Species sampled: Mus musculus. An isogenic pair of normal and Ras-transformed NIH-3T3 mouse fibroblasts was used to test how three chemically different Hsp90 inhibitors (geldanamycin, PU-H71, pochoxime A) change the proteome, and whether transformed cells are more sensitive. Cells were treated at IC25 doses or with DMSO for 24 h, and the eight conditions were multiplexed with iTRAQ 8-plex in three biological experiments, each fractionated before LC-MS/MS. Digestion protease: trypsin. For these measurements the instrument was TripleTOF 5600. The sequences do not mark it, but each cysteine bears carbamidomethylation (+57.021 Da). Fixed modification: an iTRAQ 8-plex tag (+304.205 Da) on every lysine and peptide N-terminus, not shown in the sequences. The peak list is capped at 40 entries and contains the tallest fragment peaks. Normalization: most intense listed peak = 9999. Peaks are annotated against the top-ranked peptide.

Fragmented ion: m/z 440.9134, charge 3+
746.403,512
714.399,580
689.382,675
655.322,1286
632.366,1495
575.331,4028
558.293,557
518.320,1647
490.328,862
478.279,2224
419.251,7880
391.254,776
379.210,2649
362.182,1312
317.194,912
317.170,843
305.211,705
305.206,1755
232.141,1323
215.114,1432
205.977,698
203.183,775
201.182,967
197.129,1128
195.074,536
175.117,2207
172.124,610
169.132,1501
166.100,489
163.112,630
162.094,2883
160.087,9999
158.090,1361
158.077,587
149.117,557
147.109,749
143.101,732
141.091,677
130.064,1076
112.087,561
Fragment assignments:
m/z 419.251: b1+
m/z 575.331: y5+
m/z 379.210: y3+
m/z 478.279: y4+
m/z 175.117: y1+
m/z 518.320: b2+
m/z 169.132: internal PV-CO
m/z 632.366: b3+
m/z 215.114: y2-NH3+
m/z 158.090: y1-NH3+
m/z 232.141: y2+
m/z 362.182: y3-NH3+
m/z 197.129: internal PV
m/z 490.328: a2+
m/z 391.254: a1+
m/z 305.211: tag ion
m/z 689.382: y6+
m/z 112.087: R-NH3 immonium
m/z 558.293: y5-NH3+
m/z 746.403: b4+
Proposed peptides:
#1 NVNNPVFGR - confident
Mods: only the fixed ones; Molecular formula: C51[13C]7H93N18[15N]O16; Monoisotopic mass: 1319.7253 Da; Mass error: -5.2 ppm; Intensity explained: 56%; Cleavages seen: 8 of 8; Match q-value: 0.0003; From protein: Calpain-6 (Capn6, O35646); Organism: Mus musculus